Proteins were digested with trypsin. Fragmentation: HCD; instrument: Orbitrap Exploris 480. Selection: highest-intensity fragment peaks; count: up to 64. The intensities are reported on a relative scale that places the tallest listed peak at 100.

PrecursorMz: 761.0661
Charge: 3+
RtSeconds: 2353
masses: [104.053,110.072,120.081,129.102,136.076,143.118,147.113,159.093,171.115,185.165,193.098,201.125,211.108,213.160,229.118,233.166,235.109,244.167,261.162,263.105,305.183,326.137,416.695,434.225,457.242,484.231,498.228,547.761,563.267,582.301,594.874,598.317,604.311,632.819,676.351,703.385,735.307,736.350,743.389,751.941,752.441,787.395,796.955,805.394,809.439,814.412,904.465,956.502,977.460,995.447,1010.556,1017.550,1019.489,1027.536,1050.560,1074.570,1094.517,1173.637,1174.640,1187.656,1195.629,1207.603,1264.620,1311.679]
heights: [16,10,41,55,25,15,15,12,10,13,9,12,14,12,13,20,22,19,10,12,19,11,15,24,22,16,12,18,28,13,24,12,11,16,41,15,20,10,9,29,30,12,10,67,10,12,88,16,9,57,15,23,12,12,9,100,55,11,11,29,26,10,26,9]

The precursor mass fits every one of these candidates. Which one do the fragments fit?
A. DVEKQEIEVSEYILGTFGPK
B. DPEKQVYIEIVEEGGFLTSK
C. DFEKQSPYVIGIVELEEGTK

C
Counting the matched b and y ions gives 3 for A, 2 for B and 20 for C.

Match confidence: 90%
Fragment annotation:
120.081	imm. F
129.102	y1-H2O
136.076	imm. Y
143.118	internal IG-CO
147.113	y1
171.115	internal IG
185.165	internal VI-CO
201.125	internal VE-CO
211.108	internal VE-H2O
213.160	internal VI
229.118	internal VE
235.109	a2
263.105	b2
305.183	y3
416.695	b7²⁺
434.225	y4
498.228	b8²⁺
547.761	b9²⁺
563.267	y5
604.311	b10²⁺
632.819	b11²⁺
676.351	y6
787.395	y7-H2O
805.394	y7
904.465	y8
995.447	b8
1017.550	y9
1074.570	y10
1094.517	b9
1187.656	y11
1207.603	b10
1264.620	b11